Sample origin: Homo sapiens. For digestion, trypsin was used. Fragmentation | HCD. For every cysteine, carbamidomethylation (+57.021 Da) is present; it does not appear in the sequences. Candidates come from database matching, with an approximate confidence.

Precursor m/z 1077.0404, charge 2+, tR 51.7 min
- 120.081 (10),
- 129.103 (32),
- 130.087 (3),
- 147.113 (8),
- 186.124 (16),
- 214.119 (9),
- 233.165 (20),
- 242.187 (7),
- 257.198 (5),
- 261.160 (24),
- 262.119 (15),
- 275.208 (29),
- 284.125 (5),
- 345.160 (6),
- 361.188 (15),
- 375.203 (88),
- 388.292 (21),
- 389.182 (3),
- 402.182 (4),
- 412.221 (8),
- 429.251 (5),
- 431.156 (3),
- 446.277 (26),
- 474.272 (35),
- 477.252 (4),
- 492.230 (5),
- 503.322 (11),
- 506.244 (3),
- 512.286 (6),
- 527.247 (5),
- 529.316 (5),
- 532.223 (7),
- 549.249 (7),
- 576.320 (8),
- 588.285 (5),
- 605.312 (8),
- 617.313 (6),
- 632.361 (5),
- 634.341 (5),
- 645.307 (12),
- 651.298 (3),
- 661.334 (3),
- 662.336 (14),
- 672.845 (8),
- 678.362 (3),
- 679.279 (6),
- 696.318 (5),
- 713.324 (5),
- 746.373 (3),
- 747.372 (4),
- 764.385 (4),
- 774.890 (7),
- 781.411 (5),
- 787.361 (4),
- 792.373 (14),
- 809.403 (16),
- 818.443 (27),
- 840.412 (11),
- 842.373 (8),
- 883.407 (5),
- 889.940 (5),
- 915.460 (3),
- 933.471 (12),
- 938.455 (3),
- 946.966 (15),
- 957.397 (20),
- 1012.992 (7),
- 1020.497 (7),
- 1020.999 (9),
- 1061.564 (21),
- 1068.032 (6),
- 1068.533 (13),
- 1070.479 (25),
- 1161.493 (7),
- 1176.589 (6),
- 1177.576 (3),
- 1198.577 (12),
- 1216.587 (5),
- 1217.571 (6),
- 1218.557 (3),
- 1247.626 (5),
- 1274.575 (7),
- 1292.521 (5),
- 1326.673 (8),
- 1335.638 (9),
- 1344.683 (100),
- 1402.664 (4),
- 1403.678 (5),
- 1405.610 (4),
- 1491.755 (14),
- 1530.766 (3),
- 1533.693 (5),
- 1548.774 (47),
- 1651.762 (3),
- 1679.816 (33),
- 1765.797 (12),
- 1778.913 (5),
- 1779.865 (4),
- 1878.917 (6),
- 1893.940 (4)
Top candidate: IFNVMGFPADKDWEDIKK [99%]
Formula: C100H149N23O28S | Monoisotopic mass: 2152.0663 Da | Cleavages seen: 17 of 17 | Measured neutral mass: 2152.066 Da
Annotation:
- 1344.683: y11
- 375.203: b3
- 1548.774: y13
- 474.272: b4
- 1679.816: y14
- 129.103: y1-H2O
- 275.208: y2
- 818.443: y6
- 446.277: a4
- 261.160: b2
- 388.292: y3
- 1061.564: y8
- 233.165: a2
- 186.124: int. NV-CO
- 809.403: b7
- 946.966: y16++
- 262.119: int. FN
- 361.188: int. FNV
- 792.373: b7-NH3
- 662.336: b6
- 1491.755: y12
- 1068.533: p-NH3++
- 1765.797: b15
- 933.471: y7
- 645.307: b6-NH3
- 503.322: y4
- 840.412: y14++
- 120.081: immonium F
- 1020.999: y17++ isotope
- 214.119: int. NV
- 1335.638: b12
- 672.845: y11++
- 605.312: b5
- 1326.673: y11-H2O
- 412.221: int. PADK
- 147.113: y1
- 774.890: y13++
- 1020.497: y17++
- 242.187: int. IK
- 1176.589: y9
- 345.160: int. NVM
- 1068.032: p-H2O++
- 492.230: int. FNVM
- 632.361: y5
- 588.285: b5-NH3
- 889.940: y15++
- 634.341: a6
- 1247.626: y10
- 284.125: int. PAD
- 713.324: int. PADKDW
- 781.411: a7
- 257.198: y2-H2O
- 883.407: b15++
- 527.247: int. PADKD
- 402.182: int. NVMG
- 938.455: y16-NH3++
- 1530.766: y13-H2O
- 431.156: int. DWE
- 130.087: y1-NH3
- 915.460: y7-H2O
- 746.373: y12++